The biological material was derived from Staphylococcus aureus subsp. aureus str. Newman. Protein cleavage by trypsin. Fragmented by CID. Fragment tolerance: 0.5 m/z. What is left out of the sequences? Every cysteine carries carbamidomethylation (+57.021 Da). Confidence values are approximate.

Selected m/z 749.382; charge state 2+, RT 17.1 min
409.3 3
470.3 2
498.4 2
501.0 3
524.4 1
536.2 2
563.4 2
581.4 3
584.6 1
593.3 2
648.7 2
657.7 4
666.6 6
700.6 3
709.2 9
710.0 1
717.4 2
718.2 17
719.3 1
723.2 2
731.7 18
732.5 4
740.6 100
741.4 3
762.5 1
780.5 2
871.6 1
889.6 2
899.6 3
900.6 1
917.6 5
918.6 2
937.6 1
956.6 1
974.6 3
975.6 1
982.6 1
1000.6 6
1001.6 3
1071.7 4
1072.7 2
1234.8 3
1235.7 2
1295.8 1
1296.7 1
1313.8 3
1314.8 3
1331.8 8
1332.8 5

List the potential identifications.
R[Label:13C(6)15N(4)]PYAPGQHGPNQR[Label:13C(6)15N(4)] (confidence 0.99)

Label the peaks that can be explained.
b4 498.4 | y9 2+ 501.0 | y4 524.4 | y5 581.4 | y12 2+ 666.6 | prec-H2O 2+ 740.6 | b7 780.5 | a8 889.6 | b8-H2O 899.6 | b8 917.6 | b8 isotope 918.6 | b9-H2O 956.6 | b9 974.6 | b9 isotope 975.6 | y9 1000.6 | y9 isotope 1001.6 | y11 1234.8 | y11 isotope 1235.7 | b12 1313.8 | y12 1331.8 | y12 isotope 1332.8

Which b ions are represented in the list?
b4, b7, b8, b9 and b12.